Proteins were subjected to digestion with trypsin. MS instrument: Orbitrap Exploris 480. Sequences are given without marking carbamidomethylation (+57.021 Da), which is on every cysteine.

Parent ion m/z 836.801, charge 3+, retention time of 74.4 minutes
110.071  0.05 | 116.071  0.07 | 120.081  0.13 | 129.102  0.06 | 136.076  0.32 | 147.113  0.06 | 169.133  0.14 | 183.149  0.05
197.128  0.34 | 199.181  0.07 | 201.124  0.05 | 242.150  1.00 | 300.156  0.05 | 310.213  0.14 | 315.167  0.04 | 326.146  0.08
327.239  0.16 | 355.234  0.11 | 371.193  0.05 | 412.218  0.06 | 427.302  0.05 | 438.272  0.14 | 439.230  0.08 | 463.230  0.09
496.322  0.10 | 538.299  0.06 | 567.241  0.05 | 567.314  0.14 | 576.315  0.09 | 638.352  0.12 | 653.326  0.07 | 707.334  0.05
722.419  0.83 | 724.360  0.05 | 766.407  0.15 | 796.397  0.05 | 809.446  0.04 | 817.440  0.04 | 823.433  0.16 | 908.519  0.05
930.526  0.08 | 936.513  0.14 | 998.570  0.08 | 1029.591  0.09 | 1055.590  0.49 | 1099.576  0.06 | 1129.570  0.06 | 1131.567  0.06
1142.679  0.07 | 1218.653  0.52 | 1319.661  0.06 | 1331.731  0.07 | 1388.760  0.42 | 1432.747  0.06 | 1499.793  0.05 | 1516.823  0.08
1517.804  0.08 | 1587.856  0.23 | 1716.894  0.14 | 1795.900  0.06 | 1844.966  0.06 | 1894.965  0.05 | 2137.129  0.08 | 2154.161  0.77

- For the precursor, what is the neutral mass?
  Evaluating 3 × (m/z − 1.00728) gives 2507.381 Da.

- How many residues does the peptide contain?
  Residue count: 23.

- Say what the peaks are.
  110.071 is Imm-H, 129.102 is y1-H2O, 136.076 is Imm-Y, 147.113 is y1, 169.133 is internal PV-CO, 197.128 is internal PV, 242.150 is b3, 310.213 is internal IPV, 327.239 is a4, 355.234 is b4, 371.193 is internal LQE, 438.272 is internal PVLQ, 463.230 is internal PEHV, 496.322 is y4, 567.314 is internal PVLQE, 576.315 is internal PEHVI, 638.352 is internal PVLQEA, 722.419 is y6, 998.570 is y8, 1055.590 is y9, 1218.653 is y10, 1331.731 is y11, 1388.760 is y12, 1499.793 is y13-NH3, 1516.823 is y13, 1587.856 is y14, 1716.894 is y15, 1844.966 is y16, 2137.129 is y19-NH3, 2154.161 is y19

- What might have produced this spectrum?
  #1 GALIPVLQEAQGLYGYLPEHVIK - 99%